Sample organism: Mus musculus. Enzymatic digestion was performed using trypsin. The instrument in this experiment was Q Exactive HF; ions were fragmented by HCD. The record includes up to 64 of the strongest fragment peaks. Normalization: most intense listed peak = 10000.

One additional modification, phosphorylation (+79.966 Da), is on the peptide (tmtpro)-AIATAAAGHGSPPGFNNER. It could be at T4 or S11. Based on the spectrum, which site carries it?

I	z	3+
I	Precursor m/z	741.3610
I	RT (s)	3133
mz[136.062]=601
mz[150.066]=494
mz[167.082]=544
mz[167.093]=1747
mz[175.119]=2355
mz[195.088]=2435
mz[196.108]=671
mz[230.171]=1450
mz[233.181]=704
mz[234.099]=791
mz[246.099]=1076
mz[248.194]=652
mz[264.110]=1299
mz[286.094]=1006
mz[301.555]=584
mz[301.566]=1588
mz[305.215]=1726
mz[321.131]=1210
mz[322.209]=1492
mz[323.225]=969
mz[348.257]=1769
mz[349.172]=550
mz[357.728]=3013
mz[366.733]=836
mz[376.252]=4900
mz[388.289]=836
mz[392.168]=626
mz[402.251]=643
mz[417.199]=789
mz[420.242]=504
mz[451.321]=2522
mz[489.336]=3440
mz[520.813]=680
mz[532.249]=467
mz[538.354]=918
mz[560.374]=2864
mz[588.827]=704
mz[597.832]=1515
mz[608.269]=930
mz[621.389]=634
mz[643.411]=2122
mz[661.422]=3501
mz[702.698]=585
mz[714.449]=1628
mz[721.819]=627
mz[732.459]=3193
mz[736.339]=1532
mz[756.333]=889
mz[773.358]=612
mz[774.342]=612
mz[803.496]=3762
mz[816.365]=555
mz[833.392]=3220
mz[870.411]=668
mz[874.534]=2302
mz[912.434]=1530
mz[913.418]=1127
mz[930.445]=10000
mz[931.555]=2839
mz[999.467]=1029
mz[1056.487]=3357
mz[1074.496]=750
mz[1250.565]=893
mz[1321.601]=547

S11, not T4, is consistent with b4 at 661.422, b5 at 732.459 and b6 at 803.496. The modification lies on S11, hence (tmtpro)-AIATAAAGHGS(ph)PPGFNNER.

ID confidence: 99%
Labelled peaks:
175.119	y1
532.249	y4
736.339	y6
833.392	y7
417.199	y7^2
930.445	y8
376.252	b1
489.336	b2
560.374	b3
661.422	b4
732.459	b5
803.496	b6
874.534	b7
931.555	b8
816.365	y7-NH3
912.434	y8-H2O
913.418	y8-NH3
999.467	y9-H3PO4
1056.487	y10-H3PO4
1250.565	y12-H3PO4
1321.601	y13-H3PO4
643.411	b4-H2O
714.449	b5-H2O
597.832	b11-H3PO4^2
348.257	a1
167.093	internal GH-CO
195.088	internal GH
305.215	tag ion